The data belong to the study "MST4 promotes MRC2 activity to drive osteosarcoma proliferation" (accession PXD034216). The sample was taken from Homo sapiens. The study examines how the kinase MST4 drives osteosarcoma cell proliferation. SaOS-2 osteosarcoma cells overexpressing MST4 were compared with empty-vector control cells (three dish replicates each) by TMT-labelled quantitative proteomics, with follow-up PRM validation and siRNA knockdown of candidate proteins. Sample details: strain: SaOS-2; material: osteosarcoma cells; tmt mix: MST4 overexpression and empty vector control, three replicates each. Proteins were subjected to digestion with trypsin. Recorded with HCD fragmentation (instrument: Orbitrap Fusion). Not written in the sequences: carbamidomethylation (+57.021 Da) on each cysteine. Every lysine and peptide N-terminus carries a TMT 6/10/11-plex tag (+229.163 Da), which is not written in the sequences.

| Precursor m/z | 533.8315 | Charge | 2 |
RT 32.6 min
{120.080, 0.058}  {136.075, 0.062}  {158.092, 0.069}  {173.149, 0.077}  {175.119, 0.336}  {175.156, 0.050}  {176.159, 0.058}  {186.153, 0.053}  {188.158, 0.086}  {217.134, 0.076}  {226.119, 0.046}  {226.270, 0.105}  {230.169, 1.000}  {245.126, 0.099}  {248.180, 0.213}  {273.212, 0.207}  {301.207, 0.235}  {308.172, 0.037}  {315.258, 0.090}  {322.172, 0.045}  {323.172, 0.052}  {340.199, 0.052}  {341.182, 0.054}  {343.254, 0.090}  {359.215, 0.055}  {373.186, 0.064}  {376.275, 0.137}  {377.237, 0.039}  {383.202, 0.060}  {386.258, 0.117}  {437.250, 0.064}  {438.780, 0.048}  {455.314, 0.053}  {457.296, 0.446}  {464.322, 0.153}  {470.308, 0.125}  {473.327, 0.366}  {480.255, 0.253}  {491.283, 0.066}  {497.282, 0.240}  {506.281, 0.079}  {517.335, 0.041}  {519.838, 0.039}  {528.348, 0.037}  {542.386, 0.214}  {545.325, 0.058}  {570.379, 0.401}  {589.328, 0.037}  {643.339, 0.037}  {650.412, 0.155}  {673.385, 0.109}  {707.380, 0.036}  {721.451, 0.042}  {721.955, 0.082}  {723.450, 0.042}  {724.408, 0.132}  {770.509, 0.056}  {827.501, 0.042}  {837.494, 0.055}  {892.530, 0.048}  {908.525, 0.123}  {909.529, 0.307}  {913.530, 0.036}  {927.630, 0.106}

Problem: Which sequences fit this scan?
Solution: INIPPQR - 0.90

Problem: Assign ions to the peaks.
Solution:
mz,ion
158.092,y1-NH3
175.119,y1
230.169,tag ion
315.258,a1
323.172,int(PPQ)
343.254,b1
383.202,y3-NH3
457.296,b2
480.255,y4-NH3
497.282,y4
542.386,a3
570.379,b3
650.412,b4-NH3
707.380,y6-NH3
724.408,y6